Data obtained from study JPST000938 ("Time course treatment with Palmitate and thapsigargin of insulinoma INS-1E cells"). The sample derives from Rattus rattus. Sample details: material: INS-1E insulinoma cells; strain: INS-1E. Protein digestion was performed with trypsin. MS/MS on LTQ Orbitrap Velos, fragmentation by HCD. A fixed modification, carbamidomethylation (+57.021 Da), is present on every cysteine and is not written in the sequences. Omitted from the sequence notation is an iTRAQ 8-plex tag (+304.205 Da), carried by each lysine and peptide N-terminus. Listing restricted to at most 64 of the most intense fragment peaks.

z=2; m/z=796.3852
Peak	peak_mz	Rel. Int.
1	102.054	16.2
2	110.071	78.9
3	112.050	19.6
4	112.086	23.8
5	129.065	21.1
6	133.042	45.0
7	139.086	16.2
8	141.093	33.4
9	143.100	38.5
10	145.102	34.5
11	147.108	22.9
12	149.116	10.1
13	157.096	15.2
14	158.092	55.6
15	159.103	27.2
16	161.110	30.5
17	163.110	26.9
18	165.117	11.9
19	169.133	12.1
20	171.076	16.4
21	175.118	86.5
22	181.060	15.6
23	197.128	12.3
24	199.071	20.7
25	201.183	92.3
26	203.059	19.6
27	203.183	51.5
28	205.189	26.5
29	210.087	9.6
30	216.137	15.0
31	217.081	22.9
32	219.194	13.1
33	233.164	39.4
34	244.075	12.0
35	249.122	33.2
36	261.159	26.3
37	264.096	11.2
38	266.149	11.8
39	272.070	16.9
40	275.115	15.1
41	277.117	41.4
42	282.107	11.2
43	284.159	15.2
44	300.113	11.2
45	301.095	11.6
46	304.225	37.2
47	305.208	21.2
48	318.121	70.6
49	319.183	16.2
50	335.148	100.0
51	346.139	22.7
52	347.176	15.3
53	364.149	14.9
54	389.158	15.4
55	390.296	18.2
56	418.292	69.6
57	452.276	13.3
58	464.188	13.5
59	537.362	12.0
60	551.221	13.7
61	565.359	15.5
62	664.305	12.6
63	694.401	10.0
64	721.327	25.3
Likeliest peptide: LFESM[Oxidation]LSECR, confident
Theoretical neutral mass: 1590.7689 Da; Share of listed intensity explained: 36%; Cleavages seen: 8 of 9; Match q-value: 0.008; Source protein: Signal recognition particle subunit SRP68 (Srp68, A0A8I6G2B2); Precursor neutral mass: 1590.756 Da; Order not shown by the fragments: S4-M5
Labelled peaks: 102.054 immonium E, 112.086 immonium R-NH3, 133.042 immonium C(cam), 158.092 y1-NH3, 175.118 y1, 305.208 intact tag, 318.121 y2-NH3, 335.148 y2, 346.139 int. FES-H2O, 364.149 int. FES, 390.296 a1, 418.292 b1, 464.188 y3, 537.362 a2, 551.221 y4, 565.359 b2, 664.305 y5, 694.401 b3